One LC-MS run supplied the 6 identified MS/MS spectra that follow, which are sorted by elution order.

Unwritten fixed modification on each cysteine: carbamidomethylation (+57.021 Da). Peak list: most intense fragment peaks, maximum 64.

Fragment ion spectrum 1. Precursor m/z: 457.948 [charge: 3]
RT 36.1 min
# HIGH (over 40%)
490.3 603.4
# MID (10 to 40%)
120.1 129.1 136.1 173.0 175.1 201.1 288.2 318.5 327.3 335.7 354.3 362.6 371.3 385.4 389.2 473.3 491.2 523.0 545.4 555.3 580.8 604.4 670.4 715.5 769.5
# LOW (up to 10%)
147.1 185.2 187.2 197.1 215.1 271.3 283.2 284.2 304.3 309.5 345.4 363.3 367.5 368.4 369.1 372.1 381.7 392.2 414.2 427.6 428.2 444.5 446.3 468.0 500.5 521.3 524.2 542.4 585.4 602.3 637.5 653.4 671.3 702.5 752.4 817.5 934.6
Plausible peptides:
#1 KKLGQDVITTIR | high, 99%
Share of listed intensity explained: 53% | Bonds covered: 8 of 11 | Measured neutral mass: 1370.822 Da
Fragment matches:
b2^2	129.1
y1	175.1
y2	288.2
b6^2	335.7
b10^3	362.6
y3-H2O	371.3
y3-H2O+i	372.1
b7^2	385.4
y3	389.2
y8^2 or y4-NH3	473.3
y4	490.3
y4+i	491.2
b5	555.3
y5-H2O	585.4
y5	603.4
y5+i	604.4
b6-NH3	653.4
b6	670.4
b6+i	671.3
y6	702.5
b7	769.5
y7	817.5

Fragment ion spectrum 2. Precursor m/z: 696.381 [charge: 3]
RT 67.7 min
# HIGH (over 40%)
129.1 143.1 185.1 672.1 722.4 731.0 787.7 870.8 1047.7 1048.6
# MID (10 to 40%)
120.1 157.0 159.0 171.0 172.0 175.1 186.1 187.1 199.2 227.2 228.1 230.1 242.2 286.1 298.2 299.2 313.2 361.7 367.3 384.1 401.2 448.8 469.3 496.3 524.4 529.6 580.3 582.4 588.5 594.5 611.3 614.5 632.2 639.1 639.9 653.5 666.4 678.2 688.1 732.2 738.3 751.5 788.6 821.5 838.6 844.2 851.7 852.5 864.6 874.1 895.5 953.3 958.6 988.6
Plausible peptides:
#1 GNNDILALTKPEVPEAIHR | high, 99%
Share of listed intensity explained: 37% | Bonds covered: 13 of 18 | Measured neutral mass: 2086.121 Da
Fragment matches:
y1	175.1
b3	286.1
y5^2	313.2
y6^2	361.7
b4-NH3	384.1
b4	401.2
y4	496.3
y9^2	524.4
y10^2	588.5
y11^2	639.1
y6	722.4
y13^2	731.0
y14^2	787.7
y7	821.5
y15^2	844.2
y17^2	958.6
y9	1047.7
y9+i	1048.6

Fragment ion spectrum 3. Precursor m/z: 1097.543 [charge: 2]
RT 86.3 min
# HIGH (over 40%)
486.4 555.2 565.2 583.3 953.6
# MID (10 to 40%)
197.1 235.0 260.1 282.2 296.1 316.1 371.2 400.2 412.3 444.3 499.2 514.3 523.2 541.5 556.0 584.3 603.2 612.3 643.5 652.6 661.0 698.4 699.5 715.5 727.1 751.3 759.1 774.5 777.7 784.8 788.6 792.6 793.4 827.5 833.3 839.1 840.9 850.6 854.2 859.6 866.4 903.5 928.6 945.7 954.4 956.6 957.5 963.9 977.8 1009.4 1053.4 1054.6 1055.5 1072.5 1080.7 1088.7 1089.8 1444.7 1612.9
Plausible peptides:
#1 SAETGHPASDVADEIAQGLIGR | fairly high, 90%
Share of listed intensity explained: 34% | Bonds covered: 7 of 21 | Measured neutral mass: 2193.071 Da
Fragment matches:
a3	260.1
b4-H2O	371.2
a6	555.2
b6-H2O	565.2
b6	583.3
b6+i	584.3
y6	643.5
b8	751.3
y8	827.5
y18^2	903.5
b10	953.6
b10+i	954.4
y9	956.6
prec-H2O^2	1088.7

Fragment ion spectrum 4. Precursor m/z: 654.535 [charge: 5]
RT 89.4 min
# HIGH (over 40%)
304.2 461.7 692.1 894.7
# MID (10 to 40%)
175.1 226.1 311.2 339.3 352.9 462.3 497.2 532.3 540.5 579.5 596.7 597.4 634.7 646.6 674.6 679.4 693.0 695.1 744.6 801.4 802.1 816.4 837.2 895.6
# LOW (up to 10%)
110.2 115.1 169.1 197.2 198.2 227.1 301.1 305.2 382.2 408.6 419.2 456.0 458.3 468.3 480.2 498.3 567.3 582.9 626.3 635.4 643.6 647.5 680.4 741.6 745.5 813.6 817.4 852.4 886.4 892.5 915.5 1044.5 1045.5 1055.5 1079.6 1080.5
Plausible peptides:
#1 LVNHDLAEYHVPVNADVPQLEVHFLDER | high, 99%
Share of listed intensity explained: 53% | Bonds covered: 19 of 27 | Measured neutral mass: 3267.639 Da
Fragment matches:
H immonium	110.2
y1	175.1
y2	304.2
b7^2	382.2
y3	419.2
y7^2	458.3
y4	532.3
y9^2 or b5	579.5
b16^3 or b10^2	596.7
y10^2	643.6
b11^2	646.6
y5	679.4
y5+i	680.4
y11^2	692.1
b12^2	695.1
y12^2	741.6
b13^2	744.6
b14^2	801.4
y6	816.4
y6+i	817.4
b15^2	837.2
b8	892.5
b16^2	894.7
y7	915.5
y8	1044.5
y8+i	1045.5
b9	1055.5

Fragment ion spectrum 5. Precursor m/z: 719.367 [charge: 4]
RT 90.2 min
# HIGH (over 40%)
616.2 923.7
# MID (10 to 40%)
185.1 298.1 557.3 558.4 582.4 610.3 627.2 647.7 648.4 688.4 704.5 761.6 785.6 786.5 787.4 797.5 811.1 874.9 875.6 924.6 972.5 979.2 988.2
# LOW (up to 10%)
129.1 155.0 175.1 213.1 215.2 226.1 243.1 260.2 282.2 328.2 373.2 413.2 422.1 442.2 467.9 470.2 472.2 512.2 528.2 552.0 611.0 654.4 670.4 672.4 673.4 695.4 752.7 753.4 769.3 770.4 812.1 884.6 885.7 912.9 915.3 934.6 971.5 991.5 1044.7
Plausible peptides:
#1 DSLGSDLVIEPGAVNLMTAGHGIVHSER | high, 99%
Share of listed intensity explained: 58% | Bonds covered: 15 of 27 | Measured neutral mass: 2873.439 Da
Fragment matches:
y1 or a2	175.1
b2-H2O	185.1
b3-H2O	298.1
b4	373.2
b5-H2O	442.2
y8^2	467.9
y4	528.2
b6-H2O	557.3
y11^2	582.4
y5-NH3 or y18-H2O^3	610.3
y18^3	616.2
y5	627.2
b7-H2O	670.4
b7	688.4
y13^2	704.5
y14^2	761.6
b8-H2O	769.3
b8-H2O+i	770.4
y7	797.5
y15^2	811.1
y17^2	874.9
y18^2	923.7
y8	934.6
y19-H2O^2	979.2
y19^2	988.2
y9	991.5
y20^2	1044.7

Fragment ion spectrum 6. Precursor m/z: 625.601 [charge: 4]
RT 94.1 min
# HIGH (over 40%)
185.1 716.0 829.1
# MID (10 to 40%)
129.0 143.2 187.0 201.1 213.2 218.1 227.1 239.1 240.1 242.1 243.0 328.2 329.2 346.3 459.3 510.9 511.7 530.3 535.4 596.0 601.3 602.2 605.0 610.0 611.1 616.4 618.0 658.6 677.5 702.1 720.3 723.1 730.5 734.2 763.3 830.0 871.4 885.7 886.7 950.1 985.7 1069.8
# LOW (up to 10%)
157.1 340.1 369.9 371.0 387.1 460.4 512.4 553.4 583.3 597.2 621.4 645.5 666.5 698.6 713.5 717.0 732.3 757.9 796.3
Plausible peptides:
#1 LVGELAKDLTGHPVPEIEAALQKA | high, 99%
Share of listed intensity explained: 57% | Bonds covered: 14 of 23 | Measured neutral mass: 2498.375 Da
Fragment matches:
a2	185.1
y2-NH3	201.1
b2	213.2
y2	218.1
a3	242.1
y3-H2O	328.2
y3	346.3
y4	459.3
y4+i	460.4
b5 or y5-H2O	512.4
y5	530.3
y10^2	535.4
b6	583.3
y6	601.3
y6+i	602.2
b12^2	618.0
prec-H2O^4	621.4
b13^2	666.5
y13^2	702.1
b14^2	716.0
y7 or y14^2	730.5
y22^3	763.3
y23^3	796.3
b16^2	829.1
b17^2	885.7
b18^2 or y18-H2O^2	950.1
b19^2 or y19-H2O^2	985.7

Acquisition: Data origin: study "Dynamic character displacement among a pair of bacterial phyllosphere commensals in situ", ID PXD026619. The study covers Rhizobium sp. Leaf68 and Sphingomonas sp. Leaf257. Cell pellets lysed in urea with sonication, reduced, alkylated, trypsin digested, C18 desalted; analysed by nanoUPLC on Orbitrap Fusion Tribrid, 3% ACN/0.1% FA resolubilization. Proteins were proteolysed with trypsin. Precursors were fragmented using HCD; instrument: Orbitrap Fusion. Fragment masses are of low resolution, good to about 0.5 m/z.